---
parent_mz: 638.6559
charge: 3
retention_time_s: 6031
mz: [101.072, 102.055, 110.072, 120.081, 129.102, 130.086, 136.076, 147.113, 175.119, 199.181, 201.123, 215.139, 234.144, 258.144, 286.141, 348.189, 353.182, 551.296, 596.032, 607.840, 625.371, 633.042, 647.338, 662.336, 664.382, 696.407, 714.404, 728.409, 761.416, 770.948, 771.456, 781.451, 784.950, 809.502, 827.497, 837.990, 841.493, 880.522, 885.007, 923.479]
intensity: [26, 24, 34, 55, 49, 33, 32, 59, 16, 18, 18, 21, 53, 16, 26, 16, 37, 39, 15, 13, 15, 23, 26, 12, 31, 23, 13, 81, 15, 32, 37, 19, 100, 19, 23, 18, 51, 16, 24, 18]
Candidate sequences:
1. DGLLDDEEFALAN[Deamidated]HLIK (prob. 85%)
Precursor mass error: +2.1 ppm | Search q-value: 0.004 | Source protein: EH domain-containing protein 1 (Ehd1, Q9WVK4) | Observed mass: 1912.946 Da
Identified fragments: 147.113 -> y1; 120.081 -> Imm-F; 129.102 -> y1-H2O; 110.072 -> Imm-H; 130.086 -> y1-NH3; 286.141 -> b3; 102.055 -> Imm-E; 696.407 -> y6; 809.502 -> y7; 880.522 -> y8; 258.144 -> a3; 625.371 -> y5

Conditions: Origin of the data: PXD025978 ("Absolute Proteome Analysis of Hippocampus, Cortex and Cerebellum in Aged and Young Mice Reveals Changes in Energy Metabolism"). This sample is of Mus musculus origin. Recorded for this sample: strain: C57BL/10J; extract: SDS lysate, MED FASP LysC and trypsin digest. The proteins underwent trypsin digestion. MS instrument: Q Exactive HF | fragmentation: HCD.